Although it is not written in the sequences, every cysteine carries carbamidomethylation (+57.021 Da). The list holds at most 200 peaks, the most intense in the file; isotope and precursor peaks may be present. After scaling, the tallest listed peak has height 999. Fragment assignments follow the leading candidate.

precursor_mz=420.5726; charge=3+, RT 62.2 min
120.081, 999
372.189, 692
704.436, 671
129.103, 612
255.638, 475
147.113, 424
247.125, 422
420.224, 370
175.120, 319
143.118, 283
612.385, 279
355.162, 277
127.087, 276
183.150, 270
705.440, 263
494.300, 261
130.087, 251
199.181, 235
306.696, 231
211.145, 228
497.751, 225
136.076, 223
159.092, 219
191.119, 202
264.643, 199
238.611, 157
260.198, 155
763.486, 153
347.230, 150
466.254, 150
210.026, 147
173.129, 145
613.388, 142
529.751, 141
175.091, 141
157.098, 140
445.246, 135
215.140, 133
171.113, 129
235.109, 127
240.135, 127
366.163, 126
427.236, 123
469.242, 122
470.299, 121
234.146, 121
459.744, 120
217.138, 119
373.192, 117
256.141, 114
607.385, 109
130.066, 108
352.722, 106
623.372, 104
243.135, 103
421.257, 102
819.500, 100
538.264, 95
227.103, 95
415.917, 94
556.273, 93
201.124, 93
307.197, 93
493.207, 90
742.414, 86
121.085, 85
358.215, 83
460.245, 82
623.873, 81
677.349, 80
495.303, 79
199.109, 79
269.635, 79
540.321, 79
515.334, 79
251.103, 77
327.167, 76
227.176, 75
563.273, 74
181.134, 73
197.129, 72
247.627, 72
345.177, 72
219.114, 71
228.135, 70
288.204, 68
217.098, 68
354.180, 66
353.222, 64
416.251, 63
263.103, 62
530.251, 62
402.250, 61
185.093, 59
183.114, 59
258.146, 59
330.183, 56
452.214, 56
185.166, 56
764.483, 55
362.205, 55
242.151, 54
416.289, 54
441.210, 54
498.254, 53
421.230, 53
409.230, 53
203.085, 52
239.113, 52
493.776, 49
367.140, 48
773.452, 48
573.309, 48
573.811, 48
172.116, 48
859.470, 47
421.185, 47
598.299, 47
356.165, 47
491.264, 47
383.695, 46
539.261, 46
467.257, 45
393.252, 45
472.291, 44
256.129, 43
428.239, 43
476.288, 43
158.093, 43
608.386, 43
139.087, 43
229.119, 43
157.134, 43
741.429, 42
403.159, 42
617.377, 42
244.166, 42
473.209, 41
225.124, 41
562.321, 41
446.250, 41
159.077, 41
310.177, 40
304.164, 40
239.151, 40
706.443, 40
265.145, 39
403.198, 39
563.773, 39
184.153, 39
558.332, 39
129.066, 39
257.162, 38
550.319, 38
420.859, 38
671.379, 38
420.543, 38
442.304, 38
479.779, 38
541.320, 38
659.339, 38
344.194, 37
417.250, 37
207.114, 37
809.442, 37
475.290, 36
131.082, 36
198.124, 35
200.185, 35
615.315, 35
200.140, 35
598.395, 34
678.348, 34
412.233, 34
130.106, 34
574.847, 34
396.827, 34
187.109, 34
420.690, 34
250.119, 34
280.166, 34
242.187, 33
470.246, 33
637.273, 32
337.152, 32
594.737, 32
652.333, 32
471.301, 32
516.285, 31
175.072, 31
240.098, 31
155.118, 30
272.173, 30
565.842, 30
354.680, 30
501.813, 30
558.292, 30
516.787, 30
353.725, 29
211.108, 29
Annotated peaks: 147.113 y1 +K; 260.198 y2 +I; 347.230 y3 +S; 494.300 y4 +F; 607.385 y5 +L; 704.436 y6 +P; 352.722 y6²⁺; 258.146 b2 +KE; 372.189 b3 +N; 469.242 b4 +P; 556.273 b5 +S; 327.167 b6²⁺ +P; 129.103 y1-H2O; 130.087 y1-NH3; 242.187 y2-H2O; 476.288 y4-H2O; 773.452 y7-H2O; 240.135 b2-H2O; 354.180 b3-H2O; 355.162 b3-NH3; 452.214 b4-NH3; 538.264 b5-H2O; 269.635 b5-H2O²⁺; 344.194 a3; 358.215 internal PLF; 445.246 internal SPLF; 558.332 internal PLFSI; 120.081 F immonium; 121.085 F immonium iso1; 130.106 y1-H2O iso1; 353.222 y6²⁺ iso1; 353.725 y6²⁺ iso2; 356.165 b3-NH3 iso1; 373.192 b3 iso1; 446.250 internal SPLF iso1; 470.246 b4 iso1; 495.303 y4 iso1; 608.386 y5 iso1; 705.440 y6 iso1; 706.443 y6 iso2
Proposed sequence: KENPSPLFSIK
Probability correct: 99%
Elemental formula: C58H94N14O17; Mass error: +3.0 ppm; Explained intensity: 34%; Cleavages seen: 9 of 10; From protein: PHD and RING finger domain-containing protein 1 (PHRF1, Q9P1Y6)

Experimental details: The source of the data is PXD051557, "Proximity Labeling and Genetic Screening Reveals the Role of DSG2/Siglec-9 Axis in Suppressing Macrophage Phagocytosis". The material is from Homo sapiens. Conditions of this sample: strain: A375 melanoma cell line; material: cells; extract: streptavidin enrichment of biotinylated proteins. Digestion was done with trypsin. The peptide ions were fragmented by HCD; the mass spectrometer was Q Exactive.